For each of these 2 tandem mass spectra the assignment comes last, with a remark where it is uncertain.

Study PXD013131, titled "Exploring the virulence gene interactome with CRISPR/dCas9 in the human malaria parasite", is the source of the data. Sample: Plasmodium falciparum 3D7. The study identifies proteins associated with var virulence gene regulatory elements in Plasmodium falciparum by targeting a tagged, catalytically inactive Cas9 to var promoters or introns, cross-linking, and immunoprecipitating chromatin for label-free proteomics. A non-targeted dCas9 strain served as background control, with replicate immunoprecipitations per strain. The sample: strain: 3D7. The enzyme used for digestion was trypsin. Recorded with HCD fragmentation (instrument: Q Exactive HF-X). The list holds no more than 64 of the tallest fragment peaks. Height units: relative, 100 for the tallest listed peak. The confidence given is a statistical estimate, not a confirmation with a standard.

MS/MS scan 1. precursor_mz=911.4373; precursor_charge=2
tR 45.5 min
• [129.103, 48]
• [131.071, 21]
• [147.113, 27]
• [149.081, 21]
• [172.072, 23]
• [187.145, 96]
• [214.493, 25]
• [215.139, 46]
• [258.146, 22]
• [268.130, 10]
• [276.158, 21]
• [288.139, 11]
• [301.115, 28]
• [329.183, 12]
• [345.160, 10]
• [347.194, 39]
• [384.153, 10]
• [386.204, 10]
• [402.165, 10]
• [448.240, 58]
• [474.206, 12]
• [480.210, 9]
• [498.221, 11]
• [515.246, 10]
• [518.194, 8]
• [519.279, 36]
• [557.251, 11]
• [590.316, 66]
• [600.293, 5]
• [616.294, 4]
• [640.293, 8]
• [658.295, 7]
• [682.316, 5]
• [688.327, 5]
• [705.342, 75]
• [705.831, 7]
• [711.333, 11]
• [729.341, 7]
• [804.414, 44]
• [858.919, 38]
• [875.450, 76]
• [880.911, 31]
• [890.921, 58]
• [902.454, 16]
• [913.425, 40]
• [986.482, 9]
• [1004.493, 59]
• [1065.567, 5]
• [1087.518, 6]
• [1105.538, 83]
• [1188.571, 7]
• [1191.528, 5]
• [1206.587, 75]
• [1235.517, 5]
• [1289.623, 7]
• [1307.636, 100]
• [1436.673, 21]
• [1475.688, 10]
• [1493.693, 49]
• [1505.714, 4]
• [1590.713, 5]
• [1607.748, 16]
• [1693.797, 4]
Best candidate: TLNGETTTEAVDAATAEK - likely
Peak annotations:
mz,ion
129.103,y1-H2O
147.113,y1
172.072,int(NG)
187.145,a2
215.139,b2
258.146,y2-H2O
276.158,y2
301.115,int(NGE)
329.183,b3
347.194,y3
386.204,b4
402.165,int(NGET)
448.240,y4
498.221,b5-NH3
515.246,b5
519.279,y5
590.316,y6
616.294,b6
705.342,y7
804.414,y8
875.450,y9
986.482,y10-H2O
1004.493,y10
1087.518,y11-H2O
1105.538,y11
1188.571,y12-H2O
1206.587,y12
1289.623,y13-H2O
1307.636,y13
1436.673,y14
1475.688,b15
1493.693,y15
1590.713,y16-NH3
1607.748,y16

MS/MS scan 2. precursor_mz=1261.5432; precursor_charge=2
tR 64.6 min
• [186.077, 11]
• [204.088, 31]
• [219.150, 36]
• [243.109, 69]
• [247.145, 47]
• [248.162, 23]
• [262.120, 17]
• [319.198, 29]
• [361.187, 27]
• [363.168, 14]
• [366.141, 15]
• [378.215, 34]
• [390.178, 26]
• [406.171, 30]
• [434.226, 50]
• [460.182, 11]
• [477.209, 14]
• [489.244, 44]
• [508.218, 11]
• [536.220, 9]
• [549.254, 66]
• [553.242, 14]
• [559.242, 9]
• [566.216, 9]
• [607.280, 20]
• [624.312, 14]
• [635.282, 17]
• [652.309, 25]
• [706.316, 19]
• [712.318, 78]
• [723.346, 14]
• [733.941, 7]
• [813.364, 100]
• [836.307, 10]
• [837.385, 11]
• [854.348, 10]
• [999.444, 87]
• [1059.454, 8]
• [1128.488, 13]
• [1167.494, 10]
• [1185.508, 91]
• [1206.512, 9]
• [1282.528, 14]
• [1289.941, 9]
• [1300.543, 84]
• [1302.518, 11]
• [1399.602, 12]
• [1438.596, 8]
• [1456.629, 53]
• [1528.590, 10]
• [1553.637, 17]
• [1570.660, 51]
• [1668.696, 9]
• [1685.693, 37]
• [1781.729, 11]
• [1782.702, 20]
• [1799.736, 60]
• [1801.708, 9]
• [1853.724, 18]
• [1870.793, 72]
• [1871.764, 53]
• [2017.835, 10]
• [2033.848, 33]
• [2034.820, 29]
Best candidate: VFNQYANDNGVDGEWTYDDATK - likely
Peak annotations:
mz,ion
219.150,a2
243.109,int(NQ)
247.145,b2
248.162,y2
262.120,int(FN)
319.198,y3
361.187,b3
363.168,int(QYA)
390.178,int(FNQ)
406.171,int(NQY)
434.226,y4
477.209,int(NQYA)
489.244,b4
549.254,y5
553.242,int(FNQY)
624.312,a5
635.282,b5-NH3
652.309,b5
706.316,b6-NH3
712.318,y6
723.346,b6
813.364,y7
837.385,b7
999.444,y8
1128.488,y9
1167.494,y10-H2O
1185.508,y10
1282.528,y11-H2O
1300.543,y11
1399.602,y12
1456.629,y13
1553.637,y14-NH3
1570.660,y14
1685.693,y15
1781.729,y16-H2O
1782.702,y16-NH3
1799.736,y16
2033.848,y18